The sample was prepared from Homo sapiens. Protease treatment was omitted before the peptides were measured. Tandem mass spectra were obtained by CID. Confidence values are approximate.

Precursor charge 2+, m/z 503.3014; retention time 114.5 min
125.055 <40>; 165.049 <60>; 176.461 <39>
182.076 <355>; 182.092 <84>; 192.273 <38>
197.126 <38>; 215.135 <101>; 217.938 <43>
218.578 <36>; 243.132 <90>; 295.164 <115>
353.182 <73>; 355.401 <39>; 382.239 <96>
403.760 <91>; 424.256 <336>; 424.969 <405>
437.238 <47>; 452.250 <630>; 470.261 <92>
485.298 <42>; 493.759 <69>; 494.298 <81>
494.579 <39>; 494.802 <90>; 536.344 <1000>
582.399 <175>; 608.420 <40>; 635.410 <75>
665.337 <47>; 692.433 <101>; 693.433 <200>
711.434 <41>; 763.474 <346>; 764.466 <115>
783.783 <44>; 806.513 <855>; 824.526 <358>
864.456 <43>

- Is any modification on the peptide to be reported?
  No, none.

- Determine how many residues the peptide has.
  Length: 9 residues.

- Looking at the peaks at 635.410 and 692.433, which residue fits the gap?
  That is a gap of 57.023, so it matches glycine (G) (residue mass 57.021).

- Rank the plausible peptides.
  EIAGVKLLY, probability 99%

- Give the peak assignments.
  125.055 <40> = unknown; 165.049 <60> = unknown; 176.461 <39> = unknown
182.076 <355> = unknown; 182.092 <84> = unknown; 192.273 <38> = unknown
197.126 <38> = unknown; 215.135 <101> = a2; 217.938 <43> = unknown
218.578 <36> = unknown; 243.132 <90> = b2; 295.164 <115> = y2
353.182 <73> = b4-H2O; 355.401 <39> = unknown; 382.239 <96> = y7²⁺
403.760 <91> = b8-H2O²⁺; 424.256 <336> = unknown; 424.969 <405> = unknown
437.238 <47> = unknown; 452.250 <630> = b5-H2O; 470.261 <92> = b5
485.298 <42> = unknown; 493.759 <69> = unknown; 494.298 <81> = p-H2O²⁺
494.579 <39> = unknown; 494.802 <90> = p-H2O²⁺ M+1; 536.344 <1000> = y4
582.399 <175> = unknown; 608.420 <40> = unknown; 635.410 <75> = y5
665.337 <47> = unknown; 692.433 <101> = y6; 693.433 <200> = b7-H2O
711.434 <41> = b7; 763.474 <346> = y7; 764.466 <115> = unknown
783.783 <44> = unknown; 806.513 <855> = b8-H2O; 824.526 <358> = b8
864.456 <43> = unknown

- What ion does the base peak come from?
  m/z 536.344 corresponds to y4, i.e. the last 4 residues (KLLY), charge 1+.